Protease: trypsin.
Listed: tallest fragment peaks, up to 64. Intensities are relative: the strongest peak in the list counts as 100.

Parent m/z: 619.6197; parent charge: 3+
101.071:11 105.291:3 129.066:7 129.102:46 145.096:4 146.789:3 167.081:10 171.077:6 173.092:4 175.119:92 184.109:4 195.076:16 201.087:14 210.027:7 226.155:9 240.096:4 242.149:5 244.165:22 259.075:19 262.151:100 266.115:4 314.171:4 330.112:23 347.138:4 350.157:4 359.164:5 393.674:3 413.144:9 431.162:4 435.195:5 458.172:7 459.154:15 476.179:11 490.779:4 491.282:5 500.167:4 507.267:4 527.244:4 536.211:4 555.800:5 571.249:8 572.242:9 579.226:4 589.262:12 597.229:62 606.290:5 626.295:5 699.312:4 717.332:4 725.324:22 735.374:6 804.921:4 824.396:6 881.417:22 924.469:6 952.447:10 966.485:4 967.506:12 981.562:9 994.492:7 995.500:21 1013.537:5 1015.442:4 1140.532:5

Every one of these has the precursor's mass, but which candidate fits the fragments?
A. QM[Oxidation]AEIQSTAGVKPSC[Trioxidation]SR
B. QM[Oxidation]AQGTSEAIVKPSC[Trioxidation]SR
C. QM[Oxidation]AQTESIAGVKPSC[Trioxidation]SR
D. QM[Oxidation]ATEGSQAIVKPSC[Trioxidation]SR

Chosen: A (QM[Oxidation]AEIQSTAGVKPSC[Trioxidation]SR). Matching the b and y ions to the spectrum gives 14 for A, 7 for B, 9 for C and 7 for D.

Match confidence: very likely
Peak annotations:
ion	m/z
a1	101.071
int AG	129.066
int TA-CO	145.096
int TA	173.092
y1	175.119
int AE	201.087
int KP	226.155
int IQ	242.149
b2-NH3	259.075
y2	262.151
int AEI	314.171
b3-NH3	330.112
b3	347.138
y3	413.144
b4-H2O	458.172
b4-NH3	459.154
b4	476.179
y10^2	527.244
b5-H2O	571.249
b5-NH3	572.242
y5-H2O	579.226
b5	589.262
y5	597.229
y12-NH3^2	626.295
b6-H2O	699.312
b6	717.332
y6	725.324
y7	824.396
y8	881.417
y9	952.447
b10-H2O	1015.442
y11	1140.532